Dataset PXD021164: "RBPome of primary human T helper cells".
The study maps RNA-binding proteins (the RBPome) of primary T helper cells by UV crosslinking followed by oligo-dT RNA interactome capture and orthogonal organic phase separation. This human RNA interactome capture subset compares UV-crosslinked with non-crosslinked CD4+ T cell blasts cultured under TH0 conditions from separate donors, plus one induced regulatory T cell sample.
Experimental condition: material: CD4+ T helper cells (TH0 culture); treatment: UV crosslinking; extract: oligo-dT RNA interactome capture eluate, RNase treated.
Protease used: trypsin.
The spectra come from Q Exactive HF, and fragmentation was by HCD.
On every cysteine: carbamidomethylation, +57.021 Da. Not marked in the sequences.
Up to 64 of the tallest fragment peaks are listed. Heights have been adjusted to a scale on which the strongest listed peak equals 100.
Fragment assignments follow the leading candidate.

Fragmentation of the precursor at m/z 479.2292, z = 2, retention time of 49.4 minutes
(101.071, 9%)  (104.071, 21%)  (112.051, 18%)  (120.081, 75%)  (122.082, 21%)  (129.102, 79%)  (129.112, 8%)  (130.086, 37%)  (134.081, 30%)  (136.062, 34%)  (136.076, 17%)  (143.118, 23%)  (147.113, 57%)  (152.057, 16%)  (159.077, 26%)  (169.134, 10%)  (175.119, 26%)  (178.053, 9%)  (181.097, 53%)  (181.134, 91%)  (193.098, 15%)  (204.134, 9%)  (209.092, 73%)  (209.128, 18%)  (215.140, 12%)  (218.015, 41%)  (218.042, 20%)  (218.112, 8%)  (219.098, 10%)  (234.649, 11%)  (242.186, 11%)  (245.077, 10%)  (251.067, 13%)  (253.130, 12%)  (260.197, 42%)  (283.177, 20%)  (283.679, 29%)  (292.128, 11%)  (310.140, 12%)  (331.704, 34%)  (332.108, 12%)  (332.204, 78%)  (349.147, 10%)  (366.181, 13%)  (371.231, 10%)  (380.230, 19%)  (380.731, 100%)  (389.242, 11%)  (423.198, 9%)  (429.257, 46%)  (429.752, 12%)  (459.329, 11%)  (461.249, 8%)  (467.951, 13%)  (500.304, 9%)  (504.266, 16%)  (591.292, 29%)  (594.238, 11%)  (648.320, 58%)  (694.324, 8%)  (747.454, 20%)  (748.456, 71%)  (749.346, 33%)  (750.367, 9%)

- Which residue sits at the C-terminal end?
  K (lysine).

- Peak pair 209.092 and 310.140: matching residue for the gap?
  A residue mass of 101.048, that of threonine (T), matches the observed gap of 101.048.

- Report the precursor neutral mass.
  956.444 Da, i.e. (m/z − 1.00728) × 2.

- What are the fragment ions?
  147.113 [y1]; 260.197 [y2]; 389.242 [y3]; 504.266 [y4]; 591.292 [y5]; 648.320 [y6]; 209.092 [b2]; 310.140 [b3]; 129.102 [y1-H2O]; 130.086 [y1-NH3]; 242.186 [y2-H2O]; 371.231 [y3-H2O]; 366.181 [y7-H2O 2+]; 292.128 [b3-H2O]; 349.147 [b4-H2O]; 181.097 [a2]; 332.108 [internal SDE]; 101.071 [imm Q]

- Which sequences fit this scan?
  [Gln->pyro-Glu]-QPTGSDELK 0.99

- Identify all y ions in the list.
  y1, y2, y3, y4, y5 and y6.

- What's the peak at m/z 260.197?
  The annotation at m/z 260.197 is y2, which stands for the last 2 residues (LK), charge 1+.

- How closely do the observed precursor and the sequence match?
  The m/z calculates to 479.2298, so the error is -1.3 ppm.